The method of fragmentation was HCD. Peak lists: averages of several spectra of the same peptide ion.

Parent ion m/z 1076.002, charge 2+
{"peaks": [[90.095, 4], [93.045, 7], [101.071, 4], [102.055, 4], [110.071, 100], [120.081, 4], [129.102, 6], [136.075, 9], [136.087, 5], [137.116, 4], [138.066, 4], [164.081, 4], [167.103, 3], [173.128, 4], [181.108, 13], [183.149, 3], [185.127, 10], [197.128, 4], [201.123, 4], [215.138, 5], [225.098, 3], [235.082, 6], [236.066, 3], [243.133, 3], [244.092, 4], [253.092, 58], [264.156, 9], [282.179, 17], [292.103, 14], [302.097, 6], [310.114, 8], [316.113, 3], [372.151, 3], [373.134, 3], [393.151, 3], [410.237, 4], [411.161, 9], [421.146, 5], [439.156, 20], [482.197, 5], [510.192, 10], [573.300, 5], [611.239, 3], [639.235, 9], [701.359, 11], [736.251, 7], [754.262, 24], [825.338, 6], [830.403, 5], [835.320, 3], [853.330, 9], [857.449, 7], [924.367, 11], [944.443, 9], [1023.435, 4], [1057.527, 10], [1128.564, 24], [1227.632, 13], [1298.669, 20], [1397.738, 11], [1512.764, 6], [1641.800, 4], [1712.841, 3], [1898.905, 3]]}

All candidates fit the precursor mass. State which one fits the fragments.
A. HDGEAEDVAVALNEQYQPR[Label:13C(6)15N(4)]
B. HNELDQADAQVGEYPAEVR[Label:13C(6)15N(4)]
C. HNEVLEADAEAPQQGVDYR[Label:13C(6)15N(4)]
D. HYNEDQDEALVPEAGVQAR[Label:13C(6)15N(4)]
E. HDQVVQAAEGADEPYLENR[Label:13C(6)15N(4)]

Answer: A

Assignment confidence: 0.99
Matched peaks: imm(Q) at 101.07, imm(E) at 102.06, imm(H) at 110.07, imm(Y) at 136.08, y1 at 185.13, a2 at 225.10, b2-H2O at 235.08, int NE at 244.09, b2 at 253.09, y2 at 282.18, b3-H2O at 292.10, int DGE at 302.10, b3 at 310.11, int AED at 316.11, int NEQ at 372.15, int DGEA at 373.13, y3 at 410.24, a4 at 411.16, b4-H2O at 421.15, b4 at 439.16, a5 at 482.20, b5 at 510.19, y4 at 573.30, a6 at 611.24, b6 at 639.24, y5 at 701.36, b7-H2O at 736.25, b7 at 754.26, a8 at 825.34, y6 at 830.40, b8-H2O at 835.32, b8 at 853.33, b9 at 924.37, y7 at 944.44, b10 at 1023.44, y8 at 1057.53, y9 at 1128.56, y10 at 1227.63, y11 at 1298.67, y12 at 1397.74, y13 at 1512.76, y14 at 1641.80, y15 at 1712.84, y17 at 1898.91